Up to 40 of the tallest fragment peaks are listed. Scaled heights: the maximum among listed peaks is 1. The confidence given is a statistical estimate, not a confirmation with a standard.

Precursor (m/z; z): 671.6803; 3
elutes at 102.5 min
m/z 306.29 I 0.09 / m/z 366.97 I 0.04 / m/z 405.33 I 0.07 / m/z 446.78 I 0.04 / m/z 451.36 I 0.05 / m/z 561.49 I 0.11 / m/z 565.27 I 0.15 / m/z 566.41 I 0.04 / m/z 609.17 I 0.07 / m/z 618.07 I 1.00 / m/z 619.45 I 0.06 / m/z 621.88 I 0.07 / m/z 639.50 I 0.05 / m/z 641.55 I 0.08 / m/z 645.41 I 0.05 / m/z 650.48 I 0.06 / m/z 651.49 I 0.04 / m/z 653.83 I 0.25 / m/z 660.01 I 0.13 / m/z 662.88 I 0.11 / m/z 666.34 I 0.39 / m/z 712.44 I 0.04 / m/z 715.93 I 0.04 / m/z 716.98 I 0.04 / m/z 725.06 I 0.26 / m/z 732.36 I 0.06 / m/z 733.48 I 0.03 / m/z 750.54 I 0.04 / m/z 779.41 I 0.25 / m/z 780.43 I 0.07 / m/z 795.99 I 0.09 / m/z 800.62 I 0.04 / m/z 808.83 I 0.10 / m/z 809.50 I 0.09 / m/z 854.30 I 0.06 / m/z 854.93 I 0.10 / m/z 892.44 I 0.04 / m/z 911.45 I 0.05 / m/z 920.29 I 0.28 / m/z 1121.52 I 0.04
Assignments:
306.29	y2+
405.33	y3+
565.27	y4+
666.34	y5+
779.41	y6+
641.55	y10++
619.45	b4+
732.36	b5+
618.07	b9++
725.06	b11++
854.93	b13++
920.29	b14++
715.93	b11-H2O++
795.99	b12-H2O++
561.49	y9++ or b8++
566.41	y4+ isotope
733.48	b5+ isotope
780.43	y6+ isotope
Peptide: (tmtpro)-VASGIC(cam)DNLLTC(cam)VMR
Estimated confidence: secure
Calculated monoisotopic mass: 2012.0178 Da
Backbone bonds with an ion: 8 of 14
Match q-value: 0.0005
Precursor neutral mass: 2012.019 Da

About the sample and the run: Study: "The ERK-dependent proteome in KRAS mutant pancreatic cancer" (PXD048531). The biological material was derived from Homo sapiens. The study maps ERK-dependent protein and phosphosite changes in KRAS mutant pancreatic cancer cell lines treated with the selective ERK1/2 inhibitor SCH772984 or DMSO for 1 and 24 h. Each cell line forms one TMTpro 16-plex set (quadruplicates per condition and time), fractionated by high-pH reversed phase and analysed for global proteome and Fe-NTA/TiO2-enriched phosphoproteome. The sample: material: cultured cells; health: pancreatic ductal adenocarcinoma (KRAS mutant); extract: total peptides (global proteome); multiplexed conditions: SCH772984 1 uM vs vehicle (DMSO), 1 h and 24 h; fraction: 15. Digest: trypsin. Peptides were fragmented with CID and the spectra were recorded on Orbitrap Fusion Lumos. MS2 resolution: low (0.5 m/z tolerance).